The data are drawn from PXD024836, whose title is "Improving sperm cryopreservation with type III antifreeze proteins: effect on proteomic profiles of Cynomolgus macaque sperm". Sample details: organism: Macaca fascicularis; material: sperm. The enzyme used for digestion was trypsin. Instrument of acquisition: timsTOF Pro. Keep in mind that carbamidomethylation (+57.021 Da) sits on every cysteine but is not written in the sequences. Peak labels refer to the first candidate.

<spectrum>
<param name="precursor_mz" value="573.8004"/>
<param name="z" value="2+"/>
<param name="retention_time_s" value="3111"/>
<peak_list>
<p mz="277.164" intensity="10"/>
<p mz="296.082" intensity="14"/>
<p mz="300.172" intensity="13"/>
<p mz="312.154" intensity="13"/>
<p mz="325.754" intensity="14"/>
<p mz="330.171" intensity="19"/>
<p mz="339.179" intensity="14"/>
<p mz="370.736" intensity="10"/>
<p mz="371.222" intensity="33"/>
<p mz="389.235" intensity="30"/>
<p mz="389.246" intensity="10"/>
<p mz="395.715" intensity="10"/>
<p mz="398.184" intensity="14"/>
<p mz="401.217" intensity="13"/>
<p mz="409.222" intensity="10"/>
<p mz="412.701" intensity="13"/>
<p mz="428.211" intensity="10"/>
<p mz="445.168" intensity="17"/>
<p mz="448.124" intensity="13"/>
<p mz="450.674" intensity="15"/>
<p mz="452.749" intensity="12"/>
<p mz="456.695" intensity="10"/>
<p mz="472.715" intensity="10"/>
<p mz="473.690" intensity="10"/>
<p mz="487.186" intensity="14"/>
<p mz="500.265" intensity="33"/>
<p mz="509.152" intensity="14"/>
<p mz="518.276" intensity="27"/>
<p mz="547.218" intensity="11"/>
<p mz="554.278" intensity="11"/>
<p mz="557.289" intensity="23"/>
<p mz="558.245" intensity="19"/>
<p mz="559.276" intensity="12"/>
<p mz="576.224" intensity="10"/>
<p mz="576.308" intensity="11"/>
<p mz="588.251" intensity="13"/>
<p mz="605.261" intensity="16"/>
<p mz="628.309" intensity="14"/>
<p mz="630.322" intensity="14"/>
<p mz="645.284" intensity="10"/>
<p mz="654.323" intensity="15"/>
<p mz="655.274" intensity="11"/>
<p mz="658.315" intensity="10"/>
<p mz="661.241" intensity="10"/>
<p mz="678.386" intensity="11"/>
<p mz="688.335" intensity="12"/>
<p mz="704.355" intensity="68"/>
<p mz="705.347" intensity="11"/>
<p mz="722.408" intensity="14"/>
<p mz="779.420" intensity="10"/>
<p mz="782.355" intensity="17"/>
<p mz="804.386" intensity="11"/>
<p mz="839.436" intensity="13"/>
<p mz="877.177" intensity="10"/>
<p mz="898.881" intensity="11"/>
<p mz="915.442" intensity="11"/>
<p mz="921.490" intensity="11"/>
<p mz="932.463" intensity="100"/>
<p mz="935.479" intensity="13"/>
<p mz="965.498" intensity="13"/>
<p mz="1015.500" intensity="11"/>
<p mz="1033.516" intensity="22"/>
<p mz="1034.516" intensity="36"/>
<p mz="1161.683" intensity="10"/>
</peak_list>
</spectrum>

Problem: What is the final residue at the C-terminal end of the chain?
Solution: K, lysine.

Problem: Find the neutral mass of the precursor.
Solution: 1145.586 Da, i.e. (m/z − 1.00728) × 2.

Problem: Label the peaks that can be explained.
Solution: b3-H2O+ (312.15), y3-H2O+ (371.22), y3+ (389.24), y6++ (409.22), internal WEE (445.17), y4-H2O+ (500.27), y4+ (518.28), y5+ (704.36), y7-NH3+ (915.44), y7+ (932.46), y8-H2O+ (1015.50), y8+ (1033.52)

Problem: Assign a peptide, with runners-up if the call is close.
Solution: LTDIWEELK - very high